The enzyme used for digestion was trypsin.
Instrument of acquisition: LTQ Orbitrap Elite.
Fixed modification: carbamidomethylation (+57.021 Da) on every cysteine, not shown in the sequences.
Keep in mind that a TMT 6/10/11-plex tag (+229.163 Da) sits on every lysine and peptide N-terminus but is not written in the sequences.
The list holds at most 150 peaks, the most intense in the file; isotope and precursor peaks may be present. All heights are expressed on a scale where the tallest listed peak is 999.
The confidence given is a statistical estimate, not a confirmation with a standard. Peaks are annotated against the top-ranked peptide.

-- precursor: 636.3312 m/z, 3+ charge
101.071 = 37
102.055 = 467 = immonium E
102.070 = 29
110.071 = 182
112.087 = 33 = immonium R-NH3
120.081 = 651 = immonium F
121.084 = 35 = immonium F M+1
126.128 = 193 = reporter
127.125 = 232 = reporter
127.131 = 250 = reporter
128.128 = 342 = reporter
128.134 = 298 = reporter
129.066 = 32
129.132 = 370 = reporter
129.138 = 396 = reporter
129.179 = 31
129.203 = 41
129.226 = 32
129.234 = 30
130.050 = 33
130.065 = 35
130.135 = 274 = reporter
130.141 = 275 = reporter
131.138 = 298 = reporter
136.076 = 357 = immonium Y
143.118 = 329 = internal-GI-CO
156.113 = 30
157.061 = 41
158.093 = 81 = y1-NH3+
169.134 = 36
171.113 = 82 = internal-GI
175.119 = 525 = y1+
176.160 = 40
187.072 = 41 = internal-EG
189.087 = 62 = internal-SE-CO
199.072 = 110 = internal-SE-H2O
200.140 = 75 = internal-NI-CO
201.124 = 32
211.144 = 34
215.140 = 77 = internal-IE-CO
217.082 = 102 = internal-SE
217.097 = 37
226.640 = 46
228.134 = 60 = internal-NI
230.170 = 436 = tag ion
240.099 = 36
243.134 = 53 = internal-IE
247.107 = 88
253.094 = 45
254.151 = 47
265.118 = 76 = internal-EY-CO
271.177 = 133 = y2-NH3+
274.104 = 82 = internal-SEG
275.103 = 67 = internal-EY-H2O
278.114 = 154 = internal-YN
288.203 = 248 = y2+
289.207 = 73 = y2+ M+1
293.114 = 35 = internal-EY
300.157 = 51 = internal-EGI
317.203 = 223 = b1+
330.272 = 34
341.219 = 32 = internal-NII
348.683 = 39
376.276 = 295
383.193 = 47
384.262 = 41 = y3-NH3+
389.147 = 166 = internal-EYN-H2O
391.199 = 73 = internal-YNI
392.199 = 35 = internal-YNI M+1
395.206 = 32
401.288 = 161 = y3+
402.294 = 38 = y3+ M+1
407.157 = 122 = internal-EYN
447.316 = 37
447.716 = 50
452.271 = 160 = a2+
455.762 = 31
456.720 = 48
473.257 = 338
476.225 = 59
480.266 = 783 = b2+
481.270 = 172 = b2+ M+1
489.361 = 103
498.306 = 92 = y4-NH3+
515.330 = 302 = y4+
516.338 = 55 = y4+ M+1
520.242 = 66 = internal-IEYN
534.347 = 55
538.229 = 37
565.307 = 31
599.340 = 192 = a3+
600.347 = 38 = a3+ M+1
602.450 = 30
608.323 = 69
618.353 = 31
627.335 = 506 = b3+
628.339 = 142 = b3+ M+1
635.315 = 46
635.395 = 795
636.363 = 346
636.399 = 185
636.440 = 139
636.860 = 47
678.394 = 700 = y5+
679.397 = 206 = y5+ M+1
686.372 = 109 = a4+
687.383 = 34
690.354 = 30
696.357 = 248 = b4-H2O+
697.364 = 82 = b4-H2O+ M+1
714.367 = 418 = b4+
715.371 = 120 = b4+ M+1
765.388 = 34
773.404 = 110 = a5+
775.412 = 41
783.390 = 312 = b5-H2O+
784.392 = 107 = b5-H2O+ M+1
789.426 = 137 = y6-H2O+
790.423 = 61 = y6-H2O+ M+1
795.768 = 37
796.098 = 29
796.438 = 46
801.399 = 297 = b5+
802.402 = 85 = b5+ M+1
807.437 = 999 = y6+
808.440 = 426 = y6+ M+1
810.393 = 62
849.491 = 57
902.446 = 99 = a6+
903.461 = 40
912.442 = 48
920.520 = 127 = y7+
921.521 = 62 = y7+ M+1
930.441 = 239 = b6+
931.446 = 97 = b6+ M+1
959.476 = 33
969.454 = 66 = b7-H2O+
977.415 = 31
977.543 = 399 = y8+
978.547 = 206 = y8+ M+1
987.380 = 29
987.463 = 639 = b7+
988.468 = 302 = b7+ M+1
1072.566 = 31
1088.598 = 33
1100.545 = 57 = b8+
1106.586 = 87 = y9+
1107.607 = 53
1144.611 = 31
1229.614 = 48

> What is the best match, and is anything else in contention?
1. SYFSSEGIEYNIIR, 99%

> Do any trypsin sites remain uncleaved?
None.

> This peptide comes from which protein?
Glucosylceramidase (Gba1, B2RYC9), residues 126 to 139.

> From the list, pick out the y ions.
y1, y2, y3, y4, y5, y6, y7, y8 and y9.